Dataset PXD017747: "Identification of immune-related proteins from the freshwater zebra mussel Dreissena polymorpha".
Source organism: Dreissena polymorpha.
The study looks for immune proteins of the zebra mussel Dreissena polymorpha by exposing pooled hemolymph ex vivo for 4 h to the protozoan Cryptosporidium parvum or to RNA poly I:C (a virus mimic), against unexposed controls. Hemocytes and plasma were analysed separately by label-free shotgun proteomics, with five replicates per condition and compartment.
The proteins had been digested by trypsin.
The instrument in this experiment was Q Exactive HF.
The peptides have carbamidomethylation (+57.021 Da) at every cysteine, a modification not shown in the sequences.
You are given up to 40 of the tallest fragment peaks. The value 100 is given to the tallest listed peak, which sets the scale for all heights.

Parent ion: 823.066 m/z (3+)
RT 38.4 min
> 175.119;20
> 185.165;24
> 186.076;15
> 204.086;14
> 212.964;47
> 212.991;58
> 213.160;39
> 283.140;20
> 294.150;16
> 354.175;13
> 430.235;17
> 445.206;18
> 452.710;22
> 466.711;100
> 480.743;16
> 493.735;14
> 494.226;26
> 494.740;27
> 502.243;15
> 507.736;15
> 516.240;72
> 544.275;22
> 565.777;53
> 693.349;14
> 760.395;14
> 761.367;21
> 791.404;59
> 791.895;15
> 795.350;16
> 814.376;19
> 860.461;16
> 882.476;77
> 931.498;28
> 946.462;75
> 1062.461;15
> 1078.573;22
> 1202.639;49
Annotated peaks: 466.711 b7++; 946.462 y9+; 516.240 b8++; 565.777 b9++; 494.226 y4+; 761.367 b12++; 283.140 internal PGQ; 795.350 b6+; 294.150 y2+; 507.736 b8-NH3++; 354.175 internal PGQA
Interpretation: K(+43.01)HGHYEHVVYIDPGQAVAEM(+15.99)K - 0.40
Observed mass: 2466.176 Da